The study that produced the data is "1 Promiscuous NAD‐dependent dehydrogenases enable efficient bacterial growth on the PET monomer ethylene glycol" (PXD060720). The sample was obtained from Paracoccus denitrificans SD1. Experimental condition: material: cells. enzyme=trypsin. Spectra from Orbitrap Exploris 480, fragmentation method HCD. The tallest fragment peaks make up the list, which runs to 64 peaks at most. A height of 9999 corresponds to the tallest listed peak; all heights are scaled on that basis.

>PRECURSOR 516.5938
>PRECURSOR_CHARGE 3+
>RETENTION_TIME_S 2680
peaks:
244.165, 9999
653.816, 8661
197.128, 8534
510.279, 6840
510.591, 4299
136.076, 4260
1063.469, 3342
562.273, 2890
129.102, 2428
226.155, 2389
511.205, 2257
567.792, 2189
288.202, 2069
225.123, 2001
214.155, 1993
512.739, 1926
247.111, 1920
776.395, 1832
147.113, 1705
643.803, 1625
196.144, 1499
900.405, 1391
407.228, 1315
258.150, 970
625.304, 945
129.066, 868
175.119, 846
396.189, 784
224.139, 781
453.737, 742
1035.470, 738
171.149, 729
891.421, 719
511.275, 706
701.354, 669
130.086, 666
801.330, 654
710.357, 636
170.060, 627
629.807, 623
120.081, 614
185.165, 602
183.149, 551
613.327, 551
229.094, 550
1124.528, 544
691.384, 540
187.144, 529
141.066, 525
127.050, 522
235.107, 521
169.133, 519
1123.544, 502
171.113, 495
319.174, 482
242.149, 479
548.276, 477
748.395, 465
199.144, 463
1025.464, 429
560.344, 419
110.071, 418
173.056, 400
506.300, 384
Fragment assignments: 129.102 is y1-H2O; 130.086 is y1-NH3; 136.076 is imm Y; 147.113 is y1; 171.113 is internal LG; 173.056 is internal GD; 214.155 is a2; 224.139 is b2-H2O; 225.123 is b2-NH3; 226.155 is y2-H2O; 242.149 is b2; 244.165 is y2; 396.189 is b4-H2O; 407.228 is y3; 453.737 is y7^2; 506.300 is y4; 510.279 is y8^2; 510.591 is parent-H2O^3; 512.739 is b9-H2O^2; 562.273 is b10-H2O^2; 567.792 is y9^2; 625.304 is y10^2; 643.803 is b11-H2O^2; 653.816 is y11^2; 701.354 is y12-H2O^2; 710.357 is y12^2; 1123.544 is b10-H2O; 1124.528 is b10-NH3
Peptide call: QLGDDLRDEVYPK (high)
Modifications: none
Backbone bonds with an ion: 10 of 12
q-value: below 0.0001
Species: Paracoccus denitrificans
Neutral mass: 1546.760 Da
Residues the ladder does not order: R7-E9